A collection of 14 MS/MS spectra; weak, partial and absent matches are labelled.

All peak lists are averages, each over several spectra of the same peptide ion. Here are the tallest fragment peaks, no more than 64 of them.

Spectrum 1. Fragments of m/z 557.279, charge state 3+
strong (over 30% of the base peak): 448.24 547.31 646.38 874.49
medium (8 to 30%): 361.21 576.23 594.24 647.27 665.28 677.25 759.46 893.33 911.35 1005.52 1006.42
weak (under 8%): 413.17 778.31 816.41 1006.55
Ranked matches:
- SFSGSGAAMDIVVSSVR: 99%
Calculated monoisotopic mass: 1668.8141 Da; Bond coverage: 8 of 16
Peak identities: 361.21 is y3, 448.24 is y4, 547.31 is y5, 646.38 is y6, 759.46 is y7, 874.49 is y8, 1005.52 is y9, 594.24 is b7, 665.28 is b8, 911.35 is b10, 576.23 is b7-H2O, 647.27 is b8-H2O, 778.31 is b9-H2O, 893.33 is b10-H2O, 1006.42 is b11-H2O

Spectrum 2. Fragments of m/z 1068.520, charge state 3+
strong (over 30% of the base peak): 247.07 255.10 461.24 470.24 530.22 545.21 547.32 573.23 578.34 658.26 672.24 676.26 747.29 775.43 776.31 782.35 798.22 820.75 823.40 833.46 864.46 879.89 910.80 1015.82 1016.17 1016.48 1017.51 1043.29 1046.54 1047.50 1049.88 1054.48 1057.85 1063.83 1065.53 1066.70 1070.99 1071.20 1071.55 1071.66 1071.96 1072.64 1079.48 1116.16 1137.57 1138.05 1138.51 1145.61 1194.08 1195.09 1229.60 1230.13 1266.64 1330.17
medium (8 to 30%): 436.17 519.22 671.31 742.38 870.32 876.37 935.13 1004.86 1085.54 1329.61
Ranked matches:
- SAMDAAEAALSGNKPFC(cam)VTHVDVGLDTTAVR: 60%
- something else: 40%
Peak identities: 547.32 is y5, 775.43 is y7, 1046.54 is y10, 1145.61 is y11, 1015.82 is y29+++, 676.26 is b7, 747.29 is b8, 1070.99 is b21-NH3++, 1016.17 is y29+++ isotope

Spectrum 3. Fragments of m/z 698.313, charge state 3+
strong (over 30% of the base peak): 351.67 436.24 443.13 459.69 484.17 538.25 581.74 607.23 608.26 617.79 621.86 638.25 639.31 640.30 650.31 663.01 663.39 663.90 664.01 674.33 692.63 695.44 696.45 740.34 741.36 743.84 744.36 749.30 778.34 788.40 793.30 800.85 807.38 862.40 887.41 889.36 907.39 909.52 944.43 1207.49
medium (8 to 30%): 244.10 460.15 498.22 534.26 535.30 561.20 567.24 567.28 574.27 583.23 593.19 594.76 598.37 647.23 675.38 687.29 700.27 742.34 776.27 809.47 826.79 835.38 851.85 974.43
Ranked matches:
- TNEDFWLNEGFTTYAER: 99%
Calculated monoisotopic mass: 2091.9174 Da; Bond coverage: 8 of 16
Peak identities: 538.25 is y4, 639.31 is y5, 740.34 is y6, 887.41 is y7, 944.43 is y8, 743.84 is y12++, 460.15 is b4, 607.23 is b5, 793.30 is b6, 443.13 is b4-NH3, 776.27 is b6-NH3, 889.36 is b7-NH3, 692.63 is parent-NH3+++

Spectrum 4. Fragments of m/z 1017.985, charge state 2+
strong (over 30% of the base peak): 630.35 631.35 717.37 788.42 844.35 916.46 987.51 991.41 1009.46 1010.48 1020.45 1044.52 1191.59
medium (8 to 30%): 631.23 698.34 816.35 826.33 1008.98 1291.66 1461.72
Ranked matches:
- SGAGDWGNVFGAQASPVSTAR: 90%
Calculated monoisotopic mass: 2033.9555 Da; Bond coverage: 9 of 20
Peak identities: 630.35 is y6, 717.37 is y7, 788.42 is y8, 916.46 is y9, 987.51 is y10, 1044.52 is y11, 1191.59 is y12, 1461.72 is y15, 631.23 is b7, 844.35 is b9, 991.41 is b10, 826.33 is b9-H2O, 816.35 is a9, 1008.98 is parent-H2O++, 1009.46 is parent-NH3++

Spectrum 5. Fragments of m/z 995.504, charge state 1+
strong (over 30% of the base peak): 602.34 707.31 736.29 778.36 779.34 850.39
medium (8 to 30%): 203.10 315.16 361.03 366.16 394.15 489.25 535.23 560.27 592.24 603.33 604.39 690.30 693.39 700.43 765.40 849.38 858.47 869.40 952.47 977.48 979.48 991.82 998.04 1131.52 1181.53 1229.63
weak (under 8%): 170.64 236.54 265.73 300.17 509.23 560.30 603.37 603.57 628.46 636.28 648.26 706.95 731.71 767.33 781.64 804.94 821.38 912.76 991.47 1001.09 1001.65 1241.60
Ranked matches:
- TEYLEAAAK: 99%
Calculated monoisotopic mass: 994.4971 Da; Bond coverage: 7 of 8
Peak identities: 489.25 is y5, 602.34 is y6, 765.40 is y7, 394.15 is b3, 636.28 is b5, 707.31 is b6, 778.36 is b7, 849.38 is b8, 203.10 is a2, 366.16 is a3, 821.38 is a8, 977.48 is parent-H2O, 535.23 is internal EYLE, 603.33 is y6 isotope

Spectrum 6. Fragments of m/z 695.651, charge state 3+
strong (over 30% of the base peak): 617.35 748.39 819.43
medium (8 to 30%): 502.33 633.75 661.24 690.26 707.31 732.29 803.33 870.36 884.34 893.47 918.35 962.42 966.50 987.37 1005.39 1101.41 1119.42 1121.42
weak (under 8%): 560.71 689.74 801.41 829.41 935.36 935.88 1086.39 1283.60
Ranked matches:
- TLNDGC(cam)AADSNFAMDTLLR: 99%
Calculated monoisotopic mass: 2083.9303 Da; Bond coverage: 11 of 18
Peak identities: 502.33 is y4, 617.35 is y5, 748.39 is y6, 819.43 is y7, 966.50 is y8, 935.88 is y17++, 661.24 is b6, 732.29 is b7, 803.33 is b8, 918.35 is b9, 1005.39 is b10, 1119.42 is b11, 801.41 is y7-H2O, 870.36 is y16-NH3++, 987.37 is b10-H2O, 1101.41 is b11-H2O

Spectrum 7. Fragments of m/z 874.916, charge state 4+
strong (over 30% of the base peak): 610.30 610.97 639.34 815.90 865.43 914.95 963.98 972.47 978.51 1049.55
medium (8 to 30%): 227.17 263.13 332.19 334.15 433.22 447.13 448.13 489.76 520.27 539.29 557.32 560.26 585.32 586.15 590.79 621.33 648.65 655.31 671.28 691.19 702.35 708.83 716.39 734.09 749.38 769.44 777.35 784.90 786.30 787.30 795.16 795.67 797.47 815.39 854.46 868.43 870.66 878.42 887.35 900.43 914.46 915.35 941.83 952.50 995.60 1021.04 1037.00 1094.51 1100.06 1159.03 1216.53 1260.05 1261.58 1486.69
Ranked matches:
- SLHSLTPEISDEDEDPYAVESMVVHGVLDAGGK: 90%
Calculated monoisotopic mass: 3495.6352 Da; Bond coverage: 14 of 32
Peak identities: 332.19 is y4, 716.39 is y8, 952.50 is y10, 749.38 is y15++, 784.90 is y16++, 914.95 is y18++, 610.30 is y18+++, 972.47 is y19++, 648.65 is y19+++, 1037.00 is y20++, 1094.51 is y21++, 1159.03 is y22++, 1216.53 is y23++, 1260.05 is y24++, 639.34 is b6, 865.43 is b8, 433.22 is b8++, 978.51 is b9, 489.76 is b9++, 590.79 is b11++, 655.31 is b12++, 777.35 is b14++, 621.33 is b6-H2O, 870.66 is parent-NH3++++, 447.13 is internal SDED, 560.26 is internal PYAVE, 671.28 is internal PEISDE, 448.13 is internal SDED isotope

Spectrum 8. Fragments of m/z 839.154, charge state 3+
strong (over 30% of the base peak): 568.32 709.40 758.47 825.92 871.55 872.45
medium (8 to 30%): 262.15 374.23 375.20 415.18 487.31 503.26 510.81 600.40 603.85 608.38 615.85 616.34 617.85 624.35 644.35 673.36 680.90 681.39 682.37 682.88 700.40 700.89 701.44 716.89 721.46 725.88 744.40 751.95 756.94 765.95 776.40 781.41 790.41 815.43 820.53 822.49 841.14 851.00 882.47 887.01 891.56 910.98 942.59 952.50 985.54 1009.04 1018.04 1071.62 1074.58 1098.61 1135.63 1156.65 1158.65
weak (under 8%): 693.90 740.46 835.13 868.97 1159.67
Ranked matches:
- QLWKPPVGVLEIGILGAAGLQPMK: 90%
Calculated monoisotopic mass: 2514.4396 Da; Bond coverage: 11 of 23
Peak identities: 375.20 is y3, 503.26 is y4, 616.34 is y5, 673.36 is y6, 744.40 is y7, 815.43 is y8, 872.45 is y9, 985.54 is y10, 1098.61 is y11, 624.35 is b11++, 680.90 is b12++, 709.40 is b13++, 765.95 is b14++, 822.49 is b15++, 851.00 is b16++, 700.40 is b13-H2O++, 700.89 is b13-NH3++, 756.94 is b14-H2O++, 681.39 is b12++ isotope

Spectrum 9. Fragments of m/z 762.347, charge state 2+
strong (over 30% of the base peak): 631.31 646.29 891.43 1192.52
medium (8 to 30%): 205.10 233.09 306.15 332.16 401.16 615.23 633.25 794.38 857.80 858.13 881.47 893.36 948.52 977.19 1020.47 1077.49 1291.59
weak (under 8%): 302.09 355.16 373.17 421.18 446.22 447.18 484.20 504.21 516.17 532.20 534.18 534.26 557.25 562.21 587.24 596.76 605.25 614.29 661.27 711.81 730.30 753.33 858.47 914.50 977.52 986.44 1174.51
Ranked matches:
- TMVN(deam)GEPYPLDMR: 99%
Calculated monoisotopic mass: 1522.6796 Da; Bond coverage: 11 of 12
Peak identities: 306.15 is y2, 421.18 is y3, 534.26 is y4, 631.31 is y5, 794.38 is y6, 891.43 is y7, 446.22 is y7++, 1020.47 is y8, 1077.49 is y9, 1192.52 is y10, 596.76 is y10++, 1291.59 is y11, 646.29 is y11++, 711.81 is y12++, 233.09 is b2, 332.16 is b3, 447.18 is b4, 504.21 is b5, 633.25 is b6, 730.30 is b7, 893.36 is b8, 614.29 is y5-NH3, 1174.51 is y10-H2O, 615.23 is b6-H2O, 205.10 is a2, 605.25 is a6, 753.33 is parent-H2O++, 302.09 is internal N(deam)GE, 401.16 is internal VN(deam)GE

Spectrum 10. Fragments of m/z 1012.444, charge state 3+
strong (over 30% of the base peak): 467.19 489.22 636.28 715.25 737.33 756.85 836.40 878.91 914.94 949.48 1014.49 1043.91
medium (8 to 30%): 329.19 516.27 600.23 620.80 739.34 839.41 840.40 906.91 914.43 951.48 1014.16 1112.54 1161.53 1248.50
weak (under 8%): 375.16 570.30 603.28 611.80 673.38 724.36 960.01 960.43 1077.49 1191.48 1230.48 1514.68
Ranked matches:
- SYAYDDPTSTFTC(cam)GTGAQYLVTFC(cam)PGR: 90%
Calculated monoisotopic mass: 3034.3113 Da; Bond coverage: 10 of 26
Peak identities: 329.19 is y3, 489.22 is y4, 636.28 is y5, 737.33 is y6, 836.40 is y7, 949.48 is y8, 1112.54 is y9, 620.80 is y10++, 715.25 is b6, 1248.50 is b11, 611.80 is y10-H2O++, 467.19 is b4-H2O, 1230.48 is b11-H2O

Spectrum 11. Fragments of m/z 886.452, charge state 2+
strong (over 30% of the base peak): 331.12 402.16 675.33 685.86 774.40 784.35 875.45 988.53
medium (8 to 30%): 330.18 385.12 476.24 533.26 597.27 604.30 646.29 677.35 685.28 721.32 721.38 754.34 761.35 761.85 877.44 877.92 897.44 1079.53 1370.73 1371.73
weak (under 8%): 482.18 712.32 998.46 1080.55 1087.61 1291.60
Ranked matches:
- SNEAPWVLTVAAGSVDR: 99%
Calculated monoisotopic mass: 1770.8901 Da; Bond coverage: 10 of 16
Peak identities: 476.24 is y4, 533.26 is y5, 604.30 is y6, 675.33 is y7, 774.40 is y8, 875.45 is y9, 988.53 is y10, 1087.61 is y11, 1370.73 is y13, 685.86 is y13++, 721.38 is y14++, 331.12 is b3, 402.16 is b4, 685.28 is b6, 784.35 is b7, 897.44 is b8, 998.46 is b9, 677.35 is y13-NH3++, 385.12 is b4-NH3, 482.18 is b5-NH3, 1079.53 is b10-H2O, 877.44 is parent-H2O++, 877.92 is parent-NH3++, 1080.55 is b10-H2O isotope, 1371.73 is y13 isotope

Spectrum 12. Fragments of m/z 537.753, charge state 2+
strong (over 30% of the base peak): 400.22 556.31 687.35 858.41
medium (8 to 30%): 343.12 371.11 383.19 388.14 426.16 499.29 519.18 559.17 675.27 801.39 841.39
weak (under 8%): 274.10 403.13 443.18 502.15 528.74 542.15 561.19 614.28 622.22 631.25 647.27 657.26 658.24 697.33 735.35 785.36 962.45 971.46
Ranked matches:
- SEGNMGVPQR: 99%
Calculated monoisotopic mass: 1073.4924 Da; Bond coverage: 6 of 9
Peak identities: 400.22 is y3, 499.29 is y4, 556.31 is y5, 687.35 is y6, 801.39 is y7, 858.41 is y8, 274.10 is b3, 388.14 is b4, 519.18 is b5, 675.27 is b7, 383.19 is y3-NH3, 841.39 is y8-NH3, 371.11 is b4-NH3, 502.15 is b5-NH3, 559.17 is b6-NH3, 657.26 is b7-H2O, 658.24 is b7-NH3, 647.27 is a7, 528.74 is parent-H2O++

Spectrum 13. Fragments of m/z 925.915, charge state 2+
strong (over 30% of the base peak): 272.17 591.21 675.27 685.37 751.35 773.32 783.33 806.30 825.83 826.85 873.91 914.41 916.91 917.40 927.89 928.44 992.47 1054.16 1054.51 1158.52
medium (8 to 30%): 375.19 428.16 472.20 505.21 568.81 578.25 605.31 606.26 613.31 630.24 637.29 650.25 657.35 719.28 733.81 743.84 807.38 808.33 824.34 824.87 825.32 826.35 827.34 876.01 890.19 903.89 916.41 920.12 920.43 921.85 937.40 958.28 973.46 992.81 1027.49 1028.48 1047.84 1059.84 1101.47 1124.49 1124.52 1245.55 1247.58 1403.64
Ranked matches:
- SISC(cam)GTSMLYNSMFPR: 99%
Calculated monoisotopic mass: 1849.8161 Da; Bond coverage: 10 of 15
Peak identities: 272.17 is y2, 637.29 is y5, 751.35 is y6, 914.41 is y7, 1027.49 is y8, 1158.52 is y9, 1245.55 is y10, 1403.64 is y12, 825.83 is y14++, 505.21 is b5, 606.26 is b6, 824.34 is b8, 937.40 is b9, 773.32 is y13-H2O++, 873.91 is y15-NH3++, 675.27 is b7-H2O, 806.30 is b8-H2O, 578.25 is a6, 916.91 is parent-H2O++, 917.40 is parent-NH3++

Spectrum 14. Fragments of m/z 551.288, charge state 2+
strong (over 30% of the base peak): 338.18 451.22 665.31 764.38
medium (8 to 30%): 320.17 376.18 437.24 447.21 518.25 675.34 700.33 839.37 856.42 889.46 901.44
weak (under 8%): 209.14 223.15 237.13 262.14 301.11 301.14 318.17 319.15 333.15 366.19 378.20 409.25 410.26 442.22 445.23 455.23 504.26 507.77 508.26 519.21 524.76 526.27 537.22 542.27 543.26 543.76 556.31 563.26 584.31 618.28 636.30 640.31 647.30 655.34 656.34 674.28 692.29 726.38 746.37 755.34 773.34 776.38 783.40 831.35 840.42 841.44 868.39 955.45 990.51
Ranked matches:
- SLHVFAAGGDK: 99%
Calculated monoisotopic mass: 1100.5615 Da; Bond coverage: 10 of 10
Peak identities: 262.14 is y2, 319.15 is y3, 376.18 is y4, 447.21 is y5, 518.25 is y6, 665.31 is y7, 764.38 is y8, 901.44 is y9, 451.22 is y9++, 507.77 is y10++, 338.18 is b3, 437.24 is b4, 584.31 is b5, 655.34 is b6, 726.38 is b7, 783.40 is b8, 840.42 is b9, 955.45 is b10, 647.30 is y7-H2O, 746.37 is y8-H2O, 442.22 is y9-H2O++, 320.17 is b3-H2O, 409.25 is a4, 556.31 is a5, 542.27 is parent-H2O++, 209.14 is internal HV-CO, 237.13 is internal HV, 301.11 is internal AGGD, 318.17 is internal VFA, 455.23 is internal HVFA, 410.26 is a4 isotope, 508.26 is y10++ isotope, 656.34 is b6 isotope

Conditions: organism=Zea mays. The spectra were recorded with CID fragmentation.